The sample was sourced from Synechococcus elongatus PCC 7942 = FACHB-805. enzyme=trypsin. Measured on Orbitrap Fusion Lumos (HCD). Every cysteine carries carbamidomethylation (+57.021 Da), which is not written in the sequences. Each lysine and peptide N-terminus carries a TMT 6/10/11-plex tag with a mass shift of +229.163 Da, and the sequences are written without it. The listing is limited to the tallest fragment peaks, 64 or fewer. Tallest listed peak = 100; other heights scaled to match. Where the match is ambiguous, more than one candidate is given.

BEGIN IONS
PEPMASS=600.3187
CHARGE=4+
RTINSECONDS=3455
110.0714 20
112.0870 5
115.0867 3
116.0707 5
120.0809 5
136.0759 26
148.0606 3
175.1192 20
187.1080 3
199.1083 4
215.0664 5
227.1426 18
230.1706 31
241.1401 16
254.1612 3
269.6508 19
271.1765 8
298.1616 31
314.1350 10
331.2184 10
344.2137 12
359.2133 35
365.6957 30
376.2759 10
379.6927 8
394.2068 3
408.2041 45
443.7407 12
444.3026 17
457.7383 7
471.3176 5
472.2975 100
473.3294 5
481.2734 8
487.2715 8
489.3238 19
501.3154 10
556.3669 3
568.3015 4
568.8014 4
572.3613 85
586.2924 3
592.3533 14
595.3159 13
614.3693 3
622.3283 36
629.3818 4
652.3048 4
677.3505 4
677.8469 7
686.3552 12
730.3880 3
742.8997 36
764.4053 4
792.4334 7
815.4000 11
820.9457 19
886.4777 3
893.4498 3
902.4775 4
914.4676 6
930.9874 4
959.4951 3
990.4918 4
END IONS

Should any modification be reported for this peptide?
Affirmative: deamidation on N15.

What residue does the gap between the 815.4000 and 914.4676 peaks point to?
The interval measures 99.0676 and matches valine (V), residue mass 99.0684.

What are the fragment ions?
immonium H = 110.0714, immonium R-NH3 = 112.0870, immonium Y = 136.0759, tag ion = 230.1706, b2++ = 241.1401, int(PR) = 254.1612, b3++ = 269.6508, b4++ = 298.1616, b1+ = 344.2137, y1+ = 376.2759, b5++ = 379.6927, b6++ = 408.2041, b7++ = 457.7383, b2+ = 481.2734, y3+ = 592.3533, b4+ = 595.3159, y9++ = 622.3283, int(PRPEGN[+0.9840]) = 652.3048, y10-H2O++ = 677.3505, y10-NH3++ = 677.8469, y10++ = 686.3552, y11++ = 742.8997, y5+ = 764.4053, y12++ = 792.4334, b6+ = 815.4000, y13++ = 820.9457, a7+ = 886.4777, y6+ = 893.4498, y14++ = 902.4775, b7+ = 914.4676, y15++ = 930.9874, y16++ = 959.4951, y7+ = 990.4918

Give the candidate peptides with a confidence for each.
NHGGYGVIQPRPEGN[+0.9840]SEK [very high]

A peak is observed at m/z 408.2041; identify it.
Ion: b6++. m/z: 408.2041. Corresponds to the first 6 residues (NHGGYG), charge 2+.